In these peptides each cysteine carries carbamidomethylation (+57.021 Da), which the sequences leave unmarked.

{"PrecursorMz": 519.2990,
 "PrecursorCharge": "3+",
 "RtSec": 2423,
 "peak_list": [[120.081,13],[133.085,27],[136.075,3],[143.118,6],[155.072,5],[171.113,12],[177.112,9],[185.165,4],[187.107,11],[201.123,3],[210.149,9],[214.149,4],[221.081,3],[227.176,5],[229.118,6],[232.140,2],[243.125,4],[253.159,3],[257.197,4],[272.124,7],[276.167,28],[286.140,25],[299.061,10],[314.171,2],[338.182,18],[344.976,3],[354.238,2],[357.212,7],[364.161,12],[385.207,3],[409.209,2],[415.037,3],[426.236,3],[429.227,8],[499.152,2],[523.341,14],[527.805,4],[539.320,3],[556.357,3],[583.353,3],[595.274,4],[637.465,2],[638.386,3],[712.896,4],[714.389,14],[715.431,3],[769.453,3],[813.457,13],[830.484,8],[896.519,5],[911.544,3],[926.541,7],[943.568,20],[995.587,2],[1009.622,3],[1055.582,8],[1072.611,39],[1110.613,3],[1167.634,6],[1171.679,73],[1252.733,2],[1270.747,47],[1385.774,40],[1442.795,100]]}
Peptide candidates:
* LGDVVEIVGLRETR, firm, 99%
PTMs: none | Monoisotopic mass: 1554.8730 Da | Error: +1.4 ppm | Intensity explained: 67% | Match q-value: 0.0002 | Measured neutral mass: 1554.875 Da | Stretches of unproven order: V8-E12, T13-R14
Peak assignments:
276.167 y2
830.484 y7
943.568 y8
1072.611 y9
1171.679 y10
1270.747 y11
1385.774 y12
1442.795 y13
171.113 b2
286.140 b3
385.207 b4
714.389 y6-NH3
813.457 y7-NH3
926.541 y8-NH3
1055.582 y9-NH3
527.805 y9-H2O^2
1252.733 y11-H2O
712.896 y13-H2O^2
143.118 a2
357.212 a4
201.123 int. VE-CO
229.118 int. VE
272.124 int. GDV
314.171 int. DVV

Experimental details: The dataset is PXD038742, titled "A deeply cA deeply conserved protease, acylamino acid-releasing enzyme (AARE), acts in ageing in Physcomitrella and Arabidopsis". Recorded for this sample: organism: Physcomitrella patens. Proteins were cut into peptides with trypsin. What were the spectra measured on? Q Exactive.